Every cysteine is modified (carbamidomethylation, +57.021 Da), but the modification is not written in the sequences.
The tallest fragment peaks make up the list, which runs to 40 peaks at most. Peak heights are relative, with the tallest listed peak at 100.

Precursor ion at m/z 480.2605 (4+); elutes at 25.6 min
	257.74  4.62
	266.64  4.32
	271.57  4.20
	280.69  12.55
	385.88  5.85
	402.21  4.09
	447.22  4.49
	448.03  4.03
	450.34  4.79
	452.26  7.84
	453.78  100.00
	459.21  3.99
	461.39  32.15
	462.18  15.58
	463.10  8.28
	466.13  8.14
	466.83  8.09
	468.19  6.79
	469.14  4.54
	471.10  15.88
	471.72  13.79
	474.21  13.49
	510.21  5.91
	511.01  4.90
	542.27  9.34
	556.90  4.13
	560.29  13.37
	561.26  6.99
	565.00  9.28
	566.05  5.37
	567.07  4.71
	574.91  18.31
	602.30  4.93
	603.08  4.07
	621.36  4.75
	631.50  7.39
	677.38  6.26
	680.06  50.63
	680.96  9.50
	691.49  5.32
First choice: HTHIAPLESAAIWSKEK (0.90)
Modifications: none; Bond coverage: 7 of 16; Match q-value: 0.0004; Termini: one end was not made by the enzyme
Matched peaks: 453.78 -> y12 3+; 680.06 -> y12 2+; 574.91 -> y10 2+; 474.21 -> y4-NH3; 560.29 -> b5; 280.69 -> b5 2+; 542.27 -> b5-H2O; 565.00 -> b11 2+; 466.83 -> y8 2+; 631.50 -> y11 2+; 677.38 -> y5; 450.34 -> b8 2+; 621.36 -> b12 2+

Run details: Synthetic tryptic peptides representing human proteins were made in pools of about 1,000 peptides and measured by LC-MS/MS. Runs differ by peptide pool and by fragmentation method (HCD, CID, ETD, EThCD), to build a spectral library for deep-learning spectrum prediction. Spectra from Orbitrap Fusion ETD, fragmentation method CID. Low-resolution MS/MS; allow 0.5 m/z on fragment masses. These are synthetic peptides, not a digest.